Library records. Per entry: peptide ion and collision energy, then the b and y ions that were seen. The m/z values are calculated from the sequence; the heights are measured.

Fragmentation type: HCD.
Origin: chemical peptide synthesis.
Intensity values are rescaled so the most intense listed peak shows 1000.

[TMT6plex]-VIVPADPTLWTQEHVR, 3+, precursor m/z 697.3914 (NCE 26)
175.119;90[y1+] 274.187;60[y2+]
329.239;80[b1+] 385.201;60[y6++]
411.246;90[y3+] 442.323;70[b2+]
478.241;160[y7++] 534.783;120[y8++]
540.289;100[y4+] 541.391;500[b3+]
585.307;20[y9++] 633.833;580[y10++]
668.347;190[y5+] 709.481;170[b5+]
769.395;510[y6+] 775.392;50[y13++]
824.508;1000[b6+] 908.993;50[b14++]
955.474;700[y7+] 958.528;50[b15++]
1022.608;150[b8+] 1068.558;160[y8+]
1135.692;130[b9+] 1169.606;70[y9+]
1266.659;70[y10+] 1321.772;10[b10+]
1381.686;10[y11+]

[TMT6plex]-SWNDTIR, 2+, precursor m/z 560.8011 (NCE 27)
175.119;440[y1+] 288.203;50[y2+]
317.202;70[b1+] 389.251;1000[y3+]
503.282;30[b2+] 618.321;40[y5+]
732.351;840[b4+] 804.400;40[y6+]
833.399;230[b5+] 946.483;180[b6+]

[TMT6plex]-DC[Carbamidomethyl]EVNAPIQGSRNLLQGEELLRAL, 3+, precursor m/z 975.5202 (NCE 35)
345.197;640[b1+] 359.240;170[y3+]
505.228;170[b2+] 585.408;380[y5+]
634.270;760[b3+] 714.451;310[y6+]
733.339;380[b4+] 778.888;290[b12++]
835.910;190[b13++] 847.382;650[b5+]
892.452;150[b14++] 900.515;310[y8+]
918.419;1000[b6+] 948.994;340[b15++]
1004.071;500[y18++] 1013.023;230[b16++]
1028.573;230[y9+] 1039.589;140[y19++]
1041.534;190[b17++] 1096.611;410[y20++]
1106.055;360[b18++] 1128.556;200[b8+]
1141.658;250[y10+] 1146.145;270[y21++]
1170.576;520[b19++] 1210.666;180[y22++]
1227.118;140[b20++] 1254.742;120[y11+]
1290.682;560[y23++] 1368.785;170[y12+]

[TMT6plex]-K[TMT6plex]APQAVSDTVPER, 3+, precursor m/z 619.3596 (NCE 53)
175.119;1000[y1+] 294.218;410[b1++]
304.162;50[y2+] 329.736;450[b2++]
378.263;120[b3++] 401.214;500[y3+]
442.292;900[b4++] 477.810;470[b5++]
500.283;100[y4+] 527.345;140[b6++]
570.861;40[b7++] 587.428;250[b1+]
601.330;550[y5+] 628.374;220[b8++]
658.465;110[b2+] 716.357;40[y6+]
803.389;100[y7+] 883.577;50[b4+]
954.614;20[b5+] 973.495;40[y9+]
1198.606;30[y11+] 1269.643;30[y12+]

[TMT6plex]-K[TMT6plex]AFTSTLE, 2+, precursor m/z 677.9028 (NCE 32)
148.060;60[y1+] 261.145;110[y2+]
362.192;10[y3+] 453.794;220[b4++]
497.310;410[b5++] 547.834;1000[b6++]
587.428;70[b1+] 604.376;490[b7++]
658.465;40[b2+] 805.534;50[b3+]
906.581;40[b4+] 993.613;40[b5+]
1094.661;40[b6+]

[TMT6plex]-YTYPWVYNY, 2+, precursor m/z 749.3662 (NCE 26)
182.081;40[y1+] 296.124;170[y2+]
459.187;70[y3+] 657.345;430[b3+]
841.388;30[y6+] 940.477;760[b5+]
1039.545;1000[b6+] 1202.608;320[b7+]

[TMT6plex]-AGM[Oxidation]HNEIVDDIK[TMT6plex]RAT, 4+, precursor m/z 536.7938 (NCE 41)
120.066;93[y1+] 191.103;13[y2+]
301.207;173[b1+] 321.665;173[b4++]
352.734;40[y4++] 358.229;880[b2+]
378.687;360[b5++] 409.276;1000[y5++]
443.208;333[b6++] 466.790;773[y6++]
499.750;53[b7++] 505.264;507[b3+]
524.303;360[y7++] 547.304;53[y12+++]
573.838;800[y8++] 630.380;467[y9++]
642.323;80[b4+] 694.901;387[y10++]
751.922;347[y11++] 932.573;27[y6+]
1047.600;40[y7+] 1146.668;40[y8+]

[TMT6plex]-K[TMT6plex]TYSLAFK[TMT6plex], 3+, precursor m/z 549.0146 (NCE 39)
262.176;10[y2++] 294.218;170[b1++]
344.742;290[b2++] 376.276;650[y1+]
426.273;1000[b3++] 469.789;860[b4++]
523.344;540[y2+] 526.331;660[b5++]
561.850;630[b6++] 587.428;80[b1+]
594.381;630[y3+] 635.384;150[b7++]
688.476;30[b2+] 707.465;230[y4+]
794.497;280[y5+] 851.539;120[b3+]
938.571;70[b4+] 957.561;90[y6+]
1051.655;80[b5+] 1058.608;120[y7+]
1122.692;80[b6+] 1269.761;30[b7+]

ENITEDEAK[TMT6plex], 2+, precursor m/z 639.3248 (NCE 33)
244.093;850[b2+] 357.177;170[b3+]
376.276;580[y1+] 447.313;650[y2+]
458.225;80[b4+] 576.355;490[y3+]
587.267;30[b5+] 691.382;1000[y4+]
820.425;640[y5+] 921.473;920[y6+]
1034.557;80[y7+]

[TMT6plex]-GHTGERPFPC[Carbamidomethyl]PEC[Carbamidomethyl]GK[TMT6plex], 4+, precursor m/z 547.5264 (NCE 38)
212.629;70[b2++] 217.152;20[y2++]
263.153;50[b3++] 287.192;50[b1+]
289.826;10[b6+++] 291.664;20[b4++]
297.168;110[y3++] 322.177;20[b7+++]
371.200;320[b8+++] 376.276;210[y1+]
403.551;170[b9+++] 410.215;220[y5++]
424.251;130[b2+] 433.297;880[y2+]
434.235;140[b6++] 456.894;70[b10+++]
482.762;30[b7++] 525.298;20[b3+]
556.296;1000[b8++] 593.328;830[y3+]
604.822;70[b9++] 684.838;520[b10++]
711.362;20[b5+] 722.370;120[y4+]
733.364;10[b11++] 797.885;90[b12++]
819.423;130[y5+]

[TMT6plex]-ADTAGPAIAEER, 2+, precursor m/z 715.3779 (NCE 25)
175.119;510[y1+] 301.207;230[b1+]
304.162;1000[y2+] 416.234;990[b2+]
504.241;60[y4+] 517.282;90[b3+]
588.319;200[b4+] 645.341;120[b5+]
785.415;100[y7+] 842.437;110[y8+]
913.474;60[y9+] 926.514;110[b8+]
997.552;80[b9+] 1014.521;320[y10+]
1126.594;260[b10+] 1129.548;80[y11+]
1255.637;80[b11+]

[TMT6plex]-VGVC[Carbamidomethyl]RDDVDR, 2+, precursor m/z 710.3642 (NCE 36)
175.119;1000[y1+] 290.146;40[y2+]
329.239;100[b1+] 386.260;50[b2+]
389.214;360[y3+] 458.747;40[b6++]
485.328;80[b3+] 504.241;260[y4+]
516.261;140[b7++] 546.249;20[y9++]
565.795;20[b8++] 619.268;50[y5+]
623.308;490[b9++] 645.359;30[b4+]
801.460;40[b5+] 916.487;220[b6+]
935.400;20[y7+] 1031.514;360[b7+]
1091.490;40[y9+] 1130.583;20[b8+]
1245.609;620[b9+]

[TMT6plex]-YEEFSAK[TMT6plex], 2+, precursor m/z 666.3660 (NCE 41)
376.276;650[y1+] 393.234;530[b1+]
447.313;350[y2+] 522.276;790[b2+]
534.345;560[y3+] 651.319;1000[b3+]
681.413;500[y4+] 798.387;530[b4+]
810.456;340[y5+] 885.419;400[b5+]
939.498;350[y6+] 956.456;150[b6+]